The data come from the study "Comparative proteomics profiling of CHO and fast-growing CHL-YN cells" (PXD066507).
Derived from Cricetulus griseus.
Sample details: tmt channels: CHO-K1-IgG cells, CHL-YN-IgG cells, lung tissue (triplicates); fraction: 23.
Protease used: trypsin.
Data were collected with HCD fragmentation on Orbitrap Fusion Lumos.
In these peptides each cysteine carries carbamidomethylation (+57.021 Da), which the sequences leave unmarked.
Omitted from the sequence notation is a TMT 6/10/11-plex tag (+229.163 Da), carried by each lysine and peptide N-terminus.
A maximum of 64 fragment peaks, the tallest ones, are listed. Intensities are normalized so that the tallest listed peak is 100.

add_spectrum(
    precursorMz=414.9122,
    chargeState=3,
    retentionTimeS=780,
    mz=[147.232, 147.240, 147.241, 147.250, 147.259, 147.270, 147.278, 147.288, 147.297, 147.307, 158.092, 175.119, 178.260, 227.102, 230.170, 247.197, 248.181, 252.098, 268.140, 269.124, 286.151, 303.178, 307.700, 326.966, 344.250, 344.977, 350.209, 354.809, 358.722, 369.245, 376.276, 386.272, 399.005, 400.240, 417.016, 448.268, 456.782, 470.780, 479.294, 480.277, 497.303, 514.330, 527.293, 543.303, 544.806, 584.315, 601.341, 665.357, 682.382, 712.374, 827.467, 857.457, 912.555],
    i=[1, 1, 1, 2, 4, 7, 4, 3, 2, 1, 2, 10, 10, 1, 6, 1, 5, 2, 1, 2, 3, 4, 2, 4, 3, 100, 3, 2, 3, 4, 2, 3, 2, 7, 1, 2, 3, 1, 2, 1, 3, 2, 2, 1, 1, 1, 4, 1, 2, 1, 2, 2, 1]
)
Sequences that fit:
- RQQGQLQR (99%)
Mods: only the fixed ones | Chemical formula: C48[13C]4H92N19[15N]O15 | Explained intensity: 21% | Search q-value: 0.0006 | Neutral mass: 1241.715 Da | Residues whose order the peaks leave open: none
Labelled peaks: y1 +R = 175.119, y2 +Q = 303.178, y5 +GQL = 601.341, y7 +QQ = 857.457, b1 +R = 386.272, b2 +Q = 514.330, b4^2+ +QG = 350.209, b5 +Q = 827.467, b6^2+ +L = 470.780, y1-17 = 158.092, y2-17 = 286.151, y4-17 = 527.293, y5-17 = 584.315, y6-17 = 712.374, b2-17 = 497.303, b4-17 = 682.382, intact tag = 230.170